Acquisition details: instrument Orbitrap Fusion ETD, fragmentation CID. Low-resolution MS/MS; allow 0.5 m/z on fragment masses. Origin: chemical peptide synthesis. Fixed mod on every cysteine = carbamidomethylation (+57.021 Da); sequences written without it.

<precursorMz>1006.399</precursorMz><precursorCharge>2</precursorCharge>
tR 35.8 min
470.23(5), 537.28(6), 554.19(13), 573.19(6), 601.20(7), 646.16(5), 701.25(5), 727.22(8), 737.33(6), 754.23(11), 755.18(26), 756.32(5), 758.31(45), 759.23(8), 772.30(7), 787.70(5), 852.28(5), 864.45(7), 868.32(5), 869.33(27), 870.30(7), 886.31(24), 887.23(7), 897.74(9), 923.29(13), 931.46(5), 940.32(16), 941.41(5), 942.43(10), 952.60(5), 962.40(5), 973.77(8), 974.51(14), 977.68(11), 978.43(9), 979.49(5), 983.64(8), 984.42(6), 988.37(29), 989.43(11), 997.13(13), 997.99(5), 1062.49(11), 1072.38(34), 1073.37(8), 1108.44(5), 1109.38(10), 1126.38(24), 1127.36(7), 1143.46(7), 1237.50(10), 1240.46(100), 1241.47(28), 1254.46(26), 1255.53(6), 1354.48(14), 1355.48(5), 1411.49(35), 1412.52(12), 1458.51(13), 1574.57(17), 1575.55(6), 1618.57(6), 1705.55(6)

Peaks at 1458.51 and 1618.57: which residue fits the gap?
The residue mass of cysteine (C) with carbamidomethylation is 160.03, which matches the gap of 160.06.

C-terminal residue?
Cysteine, symbol C.

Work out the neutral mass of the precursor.
The expression (m/z − 1.00728) × 2 evaluates to 2010.783 Da.

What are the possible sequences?
GCGYYGNPAWQGFCSKC - 0.99

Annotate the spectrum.
554.19 [y4]; 701.25 [y5]; 758.31 [y6]; 886.31 [y7]; 1072.38 [y8]; 1143.46 [y9]; 1240.46 [y10]; 1354.48 [y11]; 1411.49 [y12]; 1574.57 [y13]; 787.70 [y13++]; 897.74 [y15++]; 601.20 [b5]; 772.30 [b7]; 940.32 [b9]; 1126.38 [b10]; 1254.46 [b11]; 1458.51 [b13]; 1618.57 [b14]; 1705.55 [b15]; 868.32 [y7-H2O]; 754.23 [b7-H2O]; 755.18 [b7-NH3]; 852.28 [b8-NH3]; 923.29 [b9-NH3]; 1108.44 [b10-H2O]; 1109.38 [b10-NH3]; 1237.50 [b11-NH3]; 573.19 [a5]; 997.13 [precursor-H2O++]; 756.32 [b7-NH3 iso1]; 759.23 [y6 iso1]; 887.23 [y7 iso1]; 941.41 [b9 iso1]; 1073.37 [y8 iso1]; 1127.36 [b10 iso1]; 1241.47 [y10 iso1]; 1255.53 [b11 iso1]; 1355.48 [y11 iso1]; 1412.52 [y12 iso1]; 1575.55 [y13 iso1]

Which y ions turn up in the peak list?
y4, y5, y6, y7, y8, y9, y10, y11, y12, y13 and y15.